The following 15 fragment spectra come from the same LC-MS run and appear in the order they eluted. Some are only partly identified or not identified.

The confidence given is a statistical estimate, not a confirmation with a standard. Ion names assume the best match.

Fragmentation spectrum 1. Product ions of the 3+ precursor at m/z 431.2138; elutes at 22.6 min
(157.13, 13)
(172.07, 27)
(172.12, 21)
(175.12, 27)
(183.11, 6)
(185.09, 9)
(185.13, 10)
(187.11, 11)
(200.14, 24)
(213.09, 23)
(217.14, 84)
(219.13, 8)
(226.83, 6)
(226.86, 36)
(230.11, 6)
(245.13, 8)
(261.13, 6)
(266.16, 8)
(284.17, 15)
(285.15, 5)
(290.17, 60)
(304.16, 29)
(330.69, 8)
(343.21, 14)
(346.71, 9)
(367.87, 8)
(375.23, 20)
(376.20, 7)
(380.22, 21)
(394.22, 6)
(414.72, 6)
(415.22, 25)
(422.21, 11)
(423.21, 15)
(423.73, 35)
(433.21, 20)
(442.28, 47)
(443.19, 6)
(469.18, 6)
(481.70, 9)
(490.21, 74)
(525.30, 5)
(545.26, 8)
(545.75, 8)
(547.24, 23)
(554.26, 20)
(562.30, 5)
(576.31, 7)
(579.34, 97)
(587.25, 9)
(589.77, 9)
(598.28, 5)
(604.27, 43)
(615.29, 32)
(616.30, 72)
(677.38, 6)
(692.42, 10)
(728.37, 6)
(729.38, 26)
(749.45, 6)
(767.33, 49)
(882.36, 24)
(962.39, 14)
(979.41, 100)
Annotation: y1 +R = 175.12, y2 +E = 304.16, y3 +E = 433.21, y4 +N = 547.24, y5 +G = 604.27, y6 +Y = 767.33, y7 +D = 882.36, y8 +P = 979.41, y8++ = 490.21, y9++ +K = 554.26, y10++ +A = 589.77, b2 +IA = 185.13, b5 +KPD = 525.30, y5-NH3 = 587.25, y8-NH3 = 962.39, y8-NH3++ = 481.70, y9-H2O++ = 545.26, y9-NH3++ = 545.75, a2 = 157.13
Potential peptides:
1) IAKPDYGNEER, almost certain
Formula: C55H86N16O20
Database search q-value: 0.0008
Residues the ladder does not order: none

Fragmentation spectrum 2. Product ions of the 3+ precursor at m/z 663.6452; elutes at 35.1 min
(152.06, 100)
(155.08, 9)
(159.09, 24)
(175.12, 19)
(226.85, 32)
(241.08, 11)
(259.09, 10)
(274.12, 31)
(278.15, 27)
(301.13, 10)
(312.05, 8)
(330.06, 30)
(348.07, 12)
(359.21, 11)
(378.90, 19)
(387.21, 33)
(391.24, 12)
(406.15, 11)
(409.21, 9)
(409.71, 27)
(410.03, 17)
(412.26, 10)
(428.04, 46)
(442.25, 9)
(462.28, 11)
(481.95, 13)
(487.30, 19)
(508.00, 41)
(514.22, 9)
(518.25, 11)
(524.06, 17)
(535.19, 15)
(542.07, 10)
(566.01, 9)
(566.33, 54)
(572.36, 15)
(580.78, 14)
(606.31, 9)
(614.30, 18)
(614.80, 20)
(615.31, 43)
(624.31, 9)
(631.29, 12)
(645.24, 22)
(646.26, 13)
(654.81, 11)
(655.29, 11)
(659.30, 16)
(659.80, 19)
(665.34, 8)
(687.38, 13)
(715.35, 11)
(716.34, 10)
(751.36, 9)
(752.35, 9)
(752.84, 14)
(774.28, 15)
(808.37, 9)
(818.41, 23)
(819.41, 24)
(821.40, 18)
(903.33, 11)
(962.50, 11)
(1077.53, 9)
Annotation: y1 +R = 175.12, y5 = 572.36, y6 +N(+0.98) = 687.38, y9 +SST = 962.50, y10 +D = 1077.53, y14++ = 751.36, b9++ = 514.22
Potential peptides:
1) DDKEISSHDSSTN(+0.98)GLINR, more likely than not

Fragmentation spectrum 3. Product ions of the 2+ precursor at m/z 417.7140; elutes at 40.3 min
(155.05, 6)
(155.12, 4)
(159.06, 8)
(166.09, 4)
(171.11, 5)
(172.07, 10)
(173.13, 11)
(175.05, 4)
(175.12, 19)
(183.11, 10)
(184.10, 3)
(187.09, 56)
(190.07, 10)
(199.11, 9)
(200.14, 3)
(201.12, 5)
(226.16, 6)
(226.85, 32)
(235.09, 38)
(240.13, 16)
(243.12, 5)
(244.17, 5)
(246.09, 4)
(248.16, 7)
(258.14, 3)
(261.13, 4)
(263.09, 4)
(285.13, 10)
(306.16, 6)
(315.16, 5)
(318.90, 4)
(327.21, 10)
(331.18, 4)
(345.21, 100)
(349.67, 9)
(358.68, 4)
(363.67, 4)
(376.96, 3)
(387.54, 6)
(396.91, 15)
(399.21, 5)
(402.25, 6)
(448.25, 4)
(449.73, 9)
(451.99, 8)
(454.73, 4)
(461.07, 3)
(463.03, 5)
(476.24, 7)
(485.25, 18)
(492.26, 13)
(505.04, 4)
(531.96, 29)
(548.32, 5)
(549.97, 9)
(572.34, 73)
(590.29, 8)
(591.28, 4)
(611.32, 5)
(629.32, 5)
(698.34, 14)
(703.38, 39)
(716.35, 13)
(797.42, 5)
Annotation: y2 +TK = 248.16, y3 +P = 345.21, y6 +GGI = 572.34, y7 +M = 703.38, b2 +MM = 263.09, y3-H2O = 327.21, a2 = 235.09, internal MGG = 246.09
Potential peptides:
1) MMGGIPTK, highly likely
Formula: C35H63N9O10S2
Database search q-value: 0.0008
From protein: Succinate dehydrogenase flavoprotein subunit (sdhA, P0AC43)
Residues the ladder does not order: G3-I5, T7-K8

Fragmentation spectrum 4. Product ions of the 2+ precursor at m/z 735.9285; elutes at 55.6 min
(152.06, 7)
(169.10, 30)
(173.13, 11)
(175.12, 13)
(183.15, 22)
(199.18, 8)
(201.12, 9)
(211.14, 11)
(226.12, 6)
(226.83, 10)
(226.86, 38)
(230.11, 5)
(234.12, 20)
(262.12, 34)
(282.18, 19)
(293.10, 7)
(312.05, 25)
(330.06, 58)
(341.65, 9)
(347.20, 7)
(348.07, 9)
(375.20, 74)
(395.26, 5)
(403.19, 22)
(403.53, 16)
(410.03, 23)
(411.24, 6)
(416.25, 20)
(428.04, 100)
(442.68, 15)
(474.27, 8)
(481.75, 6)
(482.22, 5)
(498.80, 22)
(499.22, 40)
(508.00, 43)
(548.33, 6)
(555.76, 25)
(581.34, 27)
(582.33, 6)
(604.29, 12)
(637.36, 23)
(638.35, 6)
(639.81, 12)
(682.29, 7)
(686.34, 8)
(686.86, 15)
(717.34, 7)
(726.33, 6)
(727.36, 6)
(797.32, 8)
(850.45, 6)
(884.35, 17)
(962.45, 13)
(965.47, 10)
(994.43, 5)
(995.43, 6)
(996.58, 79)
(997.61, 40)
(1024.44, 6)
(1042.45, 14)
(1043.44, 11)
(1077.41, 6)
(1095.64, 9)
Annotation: none
Potential peptides: no confident match

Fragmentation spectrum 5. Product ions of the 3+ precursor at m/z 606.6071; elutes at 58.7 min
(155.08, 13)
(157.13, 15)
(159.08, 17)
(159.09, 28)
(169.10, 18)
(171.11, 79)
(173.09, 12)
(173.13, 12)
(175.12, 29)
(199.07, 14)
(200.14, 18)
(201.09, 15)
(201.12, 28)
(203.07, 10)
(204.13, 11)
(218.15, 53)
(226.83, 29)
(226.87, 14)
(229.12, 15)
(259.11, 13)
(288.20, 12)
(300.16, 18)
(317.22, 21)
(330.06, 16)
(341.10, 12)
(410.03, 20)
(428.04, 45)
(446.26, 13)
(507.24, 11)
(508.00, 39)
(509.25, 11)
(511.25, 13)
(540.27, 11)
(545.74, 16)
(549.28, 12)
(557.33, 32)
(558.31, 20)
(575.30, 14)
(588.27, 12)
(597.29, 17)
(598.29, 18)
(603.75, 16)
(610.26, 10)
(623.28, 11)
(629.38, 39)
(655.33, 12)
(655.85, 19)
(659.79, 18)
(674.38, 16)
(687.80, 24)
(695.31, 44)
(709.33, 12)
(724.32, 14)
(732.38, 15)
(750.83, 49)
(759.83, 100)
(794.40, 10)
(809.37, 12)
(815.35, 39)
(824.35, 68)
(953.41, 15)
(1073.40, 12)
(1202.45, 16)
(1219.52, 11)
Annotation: y2 +AK = 218.15, y3 +V = 317.22, y4 +E = 446.26, y5 +E = 575.30, y8 +HC(+305.07)V = 1219.52, y8++ = 610.26, y10++ +LD = 724.32, y11++ +A = 759.83, y12++ +E = 824.35, b2 +AV = 171.11, b3 +E = 300.16, y2-H2O = 200.14, y2-NH3 = 201.12, y11-H2O++ = 750.83, y12-H2O++ = 815.35
Potential peptides:
1) AVEALDHC(+305.07)VEEVAK, highly likely
Formula: C74H120N20O29S2
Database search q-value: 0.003
From protein: 2,3-bisphosphoglycerate-independent phosphoglycerate mutase (gpmI, Q8XDE9)
Residues the ladder does not order: A1-V2, L5-D6, H7-V9, A13-K14

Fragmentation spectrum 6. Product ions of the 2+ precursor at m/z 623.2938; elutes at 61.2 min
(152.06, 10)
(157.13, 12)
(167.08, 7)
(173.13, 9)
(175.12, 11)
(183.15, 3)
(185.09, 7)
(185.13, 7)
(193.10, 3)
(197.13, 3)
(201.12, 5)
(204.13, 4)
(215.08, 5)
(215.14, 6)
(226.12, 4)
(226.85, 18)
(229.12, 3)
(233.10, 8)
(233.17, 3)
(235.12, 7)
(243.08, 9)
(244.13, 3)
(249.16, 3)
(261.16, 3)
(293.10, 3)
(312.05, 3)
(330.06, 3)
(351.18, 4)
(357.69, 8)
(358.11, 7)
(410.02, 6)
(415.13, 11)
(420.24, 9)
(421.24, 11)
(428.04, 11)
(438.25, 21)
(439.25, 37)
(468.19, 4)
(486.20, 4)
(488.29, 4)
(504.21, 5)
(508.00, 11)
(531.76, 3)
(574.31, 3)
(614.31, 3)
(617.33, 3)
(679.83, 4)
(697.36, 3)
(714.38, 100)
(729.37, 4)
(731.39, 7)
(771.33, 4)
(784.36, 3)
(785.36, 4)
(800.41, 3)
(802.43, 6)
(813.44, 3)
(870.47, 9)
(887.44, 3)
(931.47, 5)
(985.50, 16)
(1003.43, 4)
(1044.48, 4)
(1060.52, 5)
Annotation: y1 +R = 175.12, y4 +ELA = 488.29, y5 +E = 617.33, y6 +P = 714.38, y6++ = 357.69, y7 +V = 813.44, y8 +G = 870.47, y9 +D = 985.50, y6-NH3 = 697.36, b2-H2O = 243.08, b3-H2O = 358.11, b4-H2O = 415.13, a2 = 233.10
Potential peptides:
1) EMDGVPEELAR, almost certain
Formula: C51H84N14O20S
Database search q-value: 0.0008
From protein: Large ribosomal subunit protein uL16 (rplP, P0ADY9)
Residues the ladder does not order: E1-M2, E8-A10

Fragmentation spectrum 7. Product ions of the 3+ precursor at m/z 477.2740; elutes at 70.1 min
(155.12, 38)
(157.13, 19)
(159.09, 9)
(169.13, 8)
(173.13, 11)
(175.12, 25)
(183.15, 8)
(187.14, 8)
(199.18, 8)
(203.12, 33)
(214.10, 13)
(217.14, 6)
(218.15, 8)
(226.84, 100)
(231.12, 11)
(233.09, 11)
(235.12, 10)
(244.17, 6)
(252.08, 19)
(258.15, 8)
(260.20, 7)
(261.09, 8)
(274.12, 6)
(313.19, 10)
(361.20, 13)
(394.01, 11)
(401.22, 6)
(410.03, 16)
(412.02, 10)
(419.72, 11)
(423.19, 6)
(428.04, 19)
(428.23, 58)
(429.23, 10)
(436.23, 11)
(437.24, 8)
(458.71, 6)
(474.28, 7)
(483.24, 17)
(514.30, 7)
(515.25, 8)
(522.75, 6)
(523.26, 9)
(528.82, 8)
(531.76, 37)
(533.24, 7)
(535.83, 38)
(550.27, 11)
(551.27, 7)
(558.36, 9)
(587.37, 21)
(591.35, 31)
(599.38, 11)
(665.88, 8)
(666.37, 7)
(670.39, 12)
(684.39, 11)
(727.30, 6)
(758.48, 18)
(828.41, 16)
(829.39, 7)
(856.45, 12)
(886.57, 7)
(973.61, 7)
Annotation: y2 +LK = 260.20, y3++ +L = 187.14, y5 +GQ = 558.36, y7 +TV = 758.48, y8 +K = 886.57, y9 +S = 973.61, y10++ +P = 535.83, y12++ +ME = 665.88, b2 +VM = 231.12, y11-H2O++ = 591.35, a2 = 203.12
Potential peptides:
1) VMEPSKTVGQLLK, almost certain
Formula: C63H112N16O19S
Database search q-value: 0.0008
From protein: Elongation factor Ts (tsf, P0A6P3)
Residues the ladder does not order: T7-V8, G9-Q10, L12-K13

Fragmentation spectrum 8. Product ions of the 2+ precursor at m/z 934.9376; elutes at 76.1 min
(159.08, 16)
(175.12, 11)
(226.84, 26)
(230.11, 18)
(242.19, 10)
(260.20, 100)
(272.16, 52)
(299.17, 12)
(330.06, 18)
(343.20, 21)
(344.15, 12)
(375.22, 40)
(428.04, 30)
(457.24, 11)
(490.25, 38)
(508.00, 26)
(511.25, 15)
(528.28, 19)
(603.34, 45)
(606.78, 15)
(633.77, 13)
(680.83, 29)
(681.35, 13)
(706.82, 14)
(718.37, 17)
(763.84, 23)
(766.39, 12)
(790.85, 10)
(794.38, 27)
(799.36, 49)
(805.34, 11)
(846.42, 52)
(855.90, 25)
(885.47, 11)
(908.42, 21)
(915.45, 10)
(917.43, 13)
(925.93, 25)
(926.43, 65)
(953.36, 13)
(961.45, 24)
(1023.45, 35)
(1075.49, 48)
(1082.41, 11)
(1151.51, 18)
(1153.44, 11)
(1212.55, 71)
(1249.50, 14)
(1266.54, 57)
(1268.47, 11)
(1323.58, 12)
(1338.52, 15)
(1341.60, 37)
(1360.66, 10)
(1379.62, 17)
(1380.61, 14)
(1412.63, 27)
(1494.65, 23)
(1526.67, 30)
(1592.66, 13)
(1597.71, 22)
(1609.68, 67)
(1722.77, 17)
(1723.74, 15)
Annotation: y2 +LK = 260.20, y3 +D = 375.22, y4 +D = 490.25, y5 +I = 603.34, y6 +D = 718.37, y8 +GA = 846.42, y9 +D = 961.45, y10 +N = 1075.49, y11 +H = 1212.55, y11++ = 606.78, y12 +E = 1341.60, y13 +A = 1412.63, y13++ = 706.82, y14 +N = 1526.67, y14++ = 763.84, y15 +A = 1597.71, y15++ = 799.36, y16++ +I = 855.90, b2 +SA = 159.08, b3 +I = 272.16, b4 +A = 343.20, b5 +N = 457.24, b6 +A = 528.28, b8 +EH = 794.38, b9 +N = 908.42, b10 +D = 1023.45, b12 +GA = 1151.51, b13 +D = 1266.54, b13++ = 633.77, b14 +I = 1379.62, b15 +D = 1494.65, b16 +D = 1609.68, b16++ = 805.34, b17 +L = 1722.77, y2-H2O = 242.19, y12-H2O = 1323.58, y15-NH3++ = 790.85, b6-NH3 = 511.25, b13-NH3 = 1249.50, b16-NH3 = 1592.66, a8 = 766.39, parent-H2O++ = 925.93, parent-NH3++ = 926.43, internal IAN = 299.17, internal DID = 344.15
Potential peptides:
1) SAIANAEHNDGADIDDLK, almost certain
Formula: C76H121N23O32
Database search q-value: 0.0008
From protein: Large ribosomal subunit protein uL22 (rplV, P61177)
Residues the ladder does not order: S1-A2, G11-A12

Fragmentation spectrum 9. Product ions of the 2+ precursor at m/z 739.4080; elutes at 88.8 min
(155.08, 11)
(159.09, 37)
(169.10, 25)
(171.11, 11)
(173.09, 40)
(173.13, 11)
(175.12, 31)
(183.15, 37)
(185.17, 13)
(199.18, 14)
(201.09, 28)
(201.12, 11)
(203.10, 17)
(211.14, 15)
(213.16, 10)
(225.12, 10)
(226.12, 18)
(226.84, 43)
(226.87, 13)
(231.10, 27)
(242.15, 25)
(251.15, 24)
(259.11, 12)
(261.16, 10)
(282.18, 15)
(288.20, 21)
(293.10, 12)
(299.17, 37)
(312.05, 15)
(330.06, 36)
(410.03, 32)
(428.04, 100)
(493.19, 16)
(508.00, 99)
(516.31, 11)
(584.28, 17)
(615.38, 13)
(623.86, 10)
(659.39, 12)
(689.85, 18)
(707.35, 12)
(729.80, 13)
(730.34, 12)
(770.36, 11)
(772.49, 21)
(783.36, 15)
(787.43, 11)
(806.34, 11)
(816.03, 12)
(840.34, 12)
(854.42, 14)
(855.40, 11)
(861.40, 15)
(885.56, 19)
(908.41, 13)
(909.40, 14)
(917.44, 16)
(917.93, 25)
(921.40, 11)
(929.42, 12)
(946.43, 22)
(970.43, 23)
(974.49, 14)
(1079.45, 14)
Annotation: none
Potential peptides: no confident match

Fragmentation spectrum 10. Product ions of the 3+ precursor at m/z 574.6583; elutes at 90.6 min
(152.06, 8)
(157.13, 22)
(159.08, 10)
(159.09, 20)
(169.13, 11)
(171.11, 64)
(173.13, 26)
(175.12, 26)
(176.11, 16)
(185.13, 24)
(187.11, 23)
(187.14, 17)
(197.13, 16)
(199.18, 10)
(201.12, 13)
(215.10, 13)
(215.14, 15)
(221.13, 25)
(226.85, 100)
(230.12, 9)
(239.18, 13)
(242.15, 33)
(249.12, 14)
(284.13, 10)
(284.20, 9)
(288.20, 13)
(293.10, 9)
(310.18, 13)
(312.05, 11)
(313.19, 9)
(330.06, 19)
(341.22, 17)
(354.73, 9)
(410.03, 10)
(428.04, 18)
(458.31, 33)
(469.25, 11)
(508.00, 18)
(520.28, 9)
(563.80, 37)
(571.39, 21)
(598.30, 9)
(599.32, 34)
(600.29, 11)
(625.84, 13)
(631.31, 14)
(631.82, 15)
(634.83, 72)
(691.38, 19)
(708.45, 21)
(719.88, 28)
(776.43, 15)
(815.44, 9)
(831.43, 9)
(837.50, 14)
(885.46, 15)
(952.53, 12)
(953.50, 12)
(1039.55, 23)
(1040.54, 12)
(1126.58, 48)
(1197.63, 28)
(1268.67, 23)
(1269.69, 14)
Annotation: y1 +R = 175.12, y2 +L = 288.20, y4 +GL = 458.31, y5 +L = 571.39, y6 +H = 708.45, y6++ = 354.73, y7 +E = 837.50, y8 +D = 952.53, y9 +S = 1039.55, y9++ = 520.28, y10 +S = 1126.58, y10++ = 563.80, y11 +A = 1197.63, y11++ = 599.32, y12 +A = 1268.67, y12++ = 634.83, y13++ +I = 691.38, y14++ +G = 719.88, y15++ +I = 776.43, b2 +VA = 171.11, b3 +I = 284.20, b4 +G = 341.22, b10 = 885.46, y12-H2O++ = 625.84, internal AI-CO = 157.13, internal AS = 159.08, internal AI = 185.13, internal AAS = 230.12, internal AIG = 242.15, internal GIAA = 313.19
Potential peptides:
1) VAIGIAASSDEHLGLLR, almost certain
Formula: C75H128N22O24
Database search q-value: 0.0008
From protein: Multiphosphoryl transfer protein (fruB, P69812)
Residues the ladder does not order: V1-A2, G14-L15

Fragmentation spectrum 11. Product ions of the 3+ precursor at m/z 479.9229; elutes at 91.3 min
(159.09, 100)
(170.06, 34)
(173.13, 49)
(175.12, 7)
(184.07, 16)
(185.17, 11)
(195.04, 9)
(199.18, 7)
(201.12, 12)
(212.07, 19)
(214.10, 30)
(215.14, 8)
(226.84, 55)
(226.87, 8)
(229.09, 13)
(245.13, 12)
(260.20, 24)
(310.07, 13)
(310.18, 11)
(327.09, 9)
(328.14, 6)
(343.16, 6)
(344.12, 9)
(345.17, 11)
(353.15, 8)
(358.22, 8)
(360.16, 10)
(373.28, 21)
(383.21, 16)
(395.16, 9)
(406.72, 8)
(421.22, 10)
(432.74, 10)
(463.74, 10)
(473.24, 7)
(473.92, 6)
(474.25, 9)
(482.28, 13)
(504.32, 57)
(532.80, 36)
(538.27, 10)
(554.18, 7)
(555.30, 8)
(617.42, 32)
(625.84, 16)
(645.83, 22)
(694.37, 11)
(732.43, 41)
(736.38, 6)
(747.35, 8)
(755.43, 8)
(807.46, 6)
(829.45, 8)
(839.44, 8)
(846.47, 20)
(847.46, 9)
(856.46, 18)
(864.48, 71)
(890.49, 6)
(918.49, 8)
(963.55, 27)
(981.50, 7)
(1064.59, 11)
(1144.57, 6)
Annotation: y2 +YK = 310.18, y4 +PM = 538.27, y5 +R = 694.37, y6 +I = 807.46, y7 +G = 864.48, y7++ = 432.74, y8 +V = 963.55, y8++ = 482.28, y9 +T = 1064.59, y9++ = 532.80, y10++ +W = 625.84, y7-NH3 = 847.46, a2 = 345.17, parent-NH3+++ = 473.92, imm(W) = 159.09, parent-NH3+++ isotope = 474.25
Potential peptides:
1) WWTVGIRPMYK picked at isotope +1, almost certain
Formula: C70H101N17O14S
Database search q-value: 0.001
From protein: Maltoporin (lamB, Q8X5W7)
Residues the ladder does not order: P8-M9, Y10-K11

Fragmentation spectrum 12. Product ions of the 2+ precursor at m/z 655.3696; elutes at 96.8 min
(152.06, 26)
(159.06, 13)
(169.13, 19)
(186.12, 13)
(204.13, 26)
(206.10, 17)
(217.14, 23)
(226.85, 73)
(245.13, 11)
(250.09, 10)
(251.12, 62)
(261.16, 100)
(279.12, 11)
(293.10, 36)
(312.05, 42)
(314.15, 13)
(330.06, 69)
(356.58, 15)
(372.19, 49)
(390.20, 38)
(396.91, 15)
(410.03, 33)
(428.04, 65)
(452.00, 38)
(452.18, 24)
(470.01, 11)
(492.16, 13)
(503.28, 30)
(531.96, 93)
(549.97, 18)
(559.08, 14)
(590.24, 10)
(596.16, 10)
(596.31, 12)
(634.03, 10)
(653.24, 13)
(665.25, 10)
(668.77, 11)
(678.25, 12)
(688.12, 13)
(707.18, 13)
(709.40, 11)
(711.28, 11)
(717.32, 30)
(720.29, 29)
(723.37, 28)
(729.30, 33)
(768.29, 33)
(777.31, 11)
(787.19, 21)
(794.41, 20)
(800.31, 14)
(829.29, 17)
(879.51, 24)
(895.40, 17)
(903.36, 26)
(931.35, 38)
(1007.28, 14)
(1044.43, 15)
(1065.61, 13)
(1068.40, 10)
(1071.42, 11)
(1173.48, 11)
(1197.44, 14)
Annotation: y5 = 596.31, y6 +I = 709.40, y8 +GL = 879.51, y10 +SV = 1065.61, b2 +LM = 245.13, b3-H2O = 314.15, a2 = 217.14
Potential peptides:
1) LMSVGLIAQQLH, about even

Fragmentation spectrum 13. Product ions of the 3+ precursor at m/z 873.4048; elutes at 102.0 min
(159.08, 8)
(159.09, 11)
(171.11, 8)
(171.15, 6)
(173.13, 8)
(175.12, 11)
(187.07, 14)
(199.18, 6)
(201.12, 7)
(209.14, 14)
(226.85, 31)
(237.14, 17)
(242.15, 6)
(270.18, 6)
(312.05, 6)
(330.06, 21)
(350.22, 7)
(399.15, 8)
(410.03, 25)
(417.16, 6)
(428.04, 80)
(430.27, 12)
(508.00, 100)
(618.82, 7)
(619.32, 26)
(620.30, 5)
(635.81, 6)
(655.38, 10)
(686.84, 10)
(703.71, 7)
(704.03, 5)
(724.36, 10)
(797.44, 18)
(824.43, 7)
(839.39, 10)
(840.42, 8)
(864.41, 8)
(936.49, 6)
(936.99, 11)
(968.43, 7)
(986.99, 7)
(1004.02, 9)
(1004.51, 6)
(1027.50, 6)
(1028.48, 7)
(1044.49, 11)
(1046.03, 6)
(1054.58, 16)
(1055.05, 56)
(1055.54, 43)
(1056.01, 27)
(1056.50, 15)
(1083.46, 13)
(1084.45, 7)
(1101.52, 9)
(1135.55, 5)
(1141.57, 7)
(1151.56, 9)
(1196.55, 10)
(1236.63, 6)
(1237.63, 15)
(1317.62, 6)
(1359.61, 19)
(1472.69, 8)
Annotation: y1 +R = 175.12, y6 = 724.36, y7 +D = 839.39, y8 +E = 968.43, y9 +D = 1083.46, y10 +L = 1196.55, y11 +Y = 1359.61, y12 +I = 1472.69, y16++ = 986.99, y17++ +D = 1044.49, y19++ +TI = 1151.56, b2 +AD = 187.07, b4 +ET = 417.16, y5-H2O = 619.32, y5-NH3 = 620.30, b4-H2O = 399.15, a2 = 159.08
Potential peptides:
1) ADETIDVYTHIYLDEDSGEYLR picked at isotope +1, almost certain
Formula: C115H169N27O43
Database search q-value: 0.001
Residues the ladder does not order: A1-D2, V7-H10, S17-L21

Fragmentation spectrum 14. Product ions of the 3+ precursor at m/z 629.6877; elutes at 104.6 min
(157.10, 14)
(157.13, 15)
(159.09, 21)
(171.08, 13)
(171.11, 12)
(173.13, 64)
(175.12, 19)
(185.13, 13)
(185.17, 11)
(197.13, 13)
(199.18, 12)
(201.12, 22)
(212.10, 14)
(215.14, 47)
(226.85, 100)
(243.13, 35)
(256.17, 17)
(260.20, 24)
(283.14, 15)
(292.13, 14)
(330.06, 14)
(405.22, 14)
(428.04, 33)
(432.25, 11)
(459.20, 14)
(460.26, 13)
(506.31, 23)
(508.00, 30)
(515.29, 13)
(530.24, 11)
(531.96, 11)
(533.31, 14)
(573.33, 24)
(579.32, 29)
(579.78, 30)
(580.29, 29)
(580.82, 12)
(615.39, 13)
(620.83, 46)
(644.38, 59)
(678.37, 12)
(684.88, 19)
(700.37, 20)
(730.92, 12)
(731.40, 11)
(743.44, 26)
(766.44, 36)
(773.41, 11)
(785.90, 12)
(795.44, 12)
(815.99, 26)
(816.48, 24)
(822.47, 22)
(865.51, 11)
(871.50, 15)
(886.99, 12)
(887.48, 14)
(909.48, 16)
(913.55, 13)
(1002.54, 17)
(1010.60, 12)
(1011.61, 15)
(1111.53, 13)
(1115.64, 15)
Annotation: y4 = 460.26, y5 +L = 573.33, y6 +A = 644.38, y7 +V = 743.44, y8 +Q = 871.50, y9 +M = 1002.54, y10 +I = 1115.64, y15++ = 822.47, y16++ +E = 886.99, b2 +IE = 243.13, y2-NH3 = 201.12, y12-NH3++ = 678.37, a2 = 215.14, y16++ isotope = 887.48
Potential peptides:
1) IEGITKEIMQVALNQAK picked at isotope +1, almost certain
Formula: C82H144N22O26S
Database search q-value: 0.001
From protein: Polyribonucleotide nucleotidyltransferase (pnp, Q8X9M3)
Residues the ladder does not order: G3-E7, N14-K17

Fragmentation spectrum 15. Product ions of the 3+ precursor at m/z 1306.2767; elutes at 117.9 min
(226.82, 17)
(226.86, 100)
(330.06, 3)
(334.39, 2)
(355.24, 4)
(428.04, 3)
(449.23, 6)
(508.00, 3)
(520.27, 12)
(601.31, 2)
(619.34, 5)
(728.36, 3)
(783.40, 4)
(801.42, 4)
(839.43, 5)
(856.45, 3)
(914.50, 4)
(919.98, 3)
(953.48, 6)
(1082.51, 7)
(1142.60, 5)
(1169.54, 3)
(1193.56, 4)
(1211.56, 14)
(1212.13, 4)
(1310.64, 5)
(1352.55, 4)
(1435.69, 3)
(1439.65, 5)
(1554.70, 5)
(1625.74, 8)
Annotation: y5 = 449.23, y6 +A = 520.27, y7 +V = 619.34, y9 +GY = 839.43, y10 +N = 953.48, y11 +E = 1082.51, y12 +E = 1211.56, y13 +V = 1310.64, y14 +E = 1439.65, y15 +D = 1554.70, y16 +A = 1625.74, b3 +LQL = 355.24, b7 = 801.42, b8 +L = 914.50, b10 +VE = 1142.60, y12-H2O = 1193.56, b7-H2O = 783.40
Potential peptides:
1) LQLESVMLVELATFGGGEDDWADEVEENGYVASGSAK picked at isotope +1, highly likely
Formula: C170H259N41O63S
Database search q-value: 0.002
Residues the ladder does not order: L1-L3, E4-M7, V9-E10, L11-W21, G29-Y30, S33-K37

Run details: Sample from Escherichia coli. The study asks how the T7 phage kinase (T7K, gene 0.7) counteracts bacterial defences, using phosphoproteomics of E. coli infected with wild-type T7 and kinase mutants, other phages, or carrying defence systems. The design includes uninfected controls, kinase knockout and catalytic-dead T7 mutants, time courses, and three biological replicates per infection state. Conditions of this sample: material: cells. For digestion, trypsin was used. Fragmentation method: HCD.